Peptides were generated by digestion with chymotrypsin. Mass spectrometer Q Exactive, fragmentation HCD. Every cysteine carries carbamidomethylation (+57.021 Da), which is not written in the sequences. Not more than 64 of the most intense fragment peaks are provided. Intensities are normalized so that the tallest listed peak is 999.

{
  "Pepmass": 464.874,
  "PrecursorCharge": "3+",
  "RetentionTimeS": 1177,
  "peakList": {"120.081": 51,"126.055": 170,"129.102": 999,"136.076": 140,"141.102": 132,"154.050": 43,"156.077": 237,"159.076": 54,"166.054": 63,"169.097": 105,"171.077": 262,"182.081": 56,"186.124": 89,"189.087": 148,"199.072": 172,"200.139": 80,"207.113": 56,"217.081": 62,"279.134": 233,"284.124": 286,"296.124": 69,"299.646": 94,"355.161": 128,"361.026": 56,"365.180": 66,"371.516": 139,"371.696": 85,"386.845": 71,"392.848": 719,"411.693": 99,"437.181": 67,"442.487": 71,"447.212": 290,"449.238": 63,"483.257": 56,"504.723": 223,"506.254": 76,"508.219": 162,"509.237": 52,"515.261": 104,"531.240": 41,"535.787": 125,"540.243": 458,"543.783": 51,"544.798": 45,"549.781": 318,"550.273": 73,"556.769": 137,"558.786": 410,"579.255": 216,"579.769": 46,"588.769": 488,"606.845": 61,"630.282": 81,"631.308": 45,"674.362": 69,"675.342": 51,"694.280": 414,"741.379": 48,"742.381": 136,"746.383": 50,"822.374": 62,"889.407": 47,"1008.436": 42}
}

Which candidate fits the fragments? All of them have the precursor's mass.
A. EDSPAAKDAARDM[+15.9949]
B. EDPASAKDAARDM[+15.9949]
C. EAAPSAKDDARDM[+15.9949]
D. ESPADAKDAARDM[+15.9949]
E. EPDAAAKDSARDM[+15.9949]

D fits best. Matching b and y ions: 9 for A, 9 for B, 4 for C, 14 for D and 4 for E.

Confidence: almost certain, 99%
Peak labels:
166.054 → y1
189.087 → a2
199.072 → b2-H2O
217.081 → b2
284.124 → internal PAD
296.124 → b3-H2O
355.161 → internal PADA
392.848 → y11^3
411.693 → y7^2
437.181 → y3
447.212 → y8^2
483.257 → internal PADAK
504.723 → y9^2
508.219 → y4
531.240 → y10-H2O^2
540.243 → y10^2
556.769 → b11^2
579.255 → y5
579.769 → y11-H2O^2
588.769 → y11^2
630.282 → y6-CH4SO
694.280 → y6
822.374 → y7
1008.436 → y9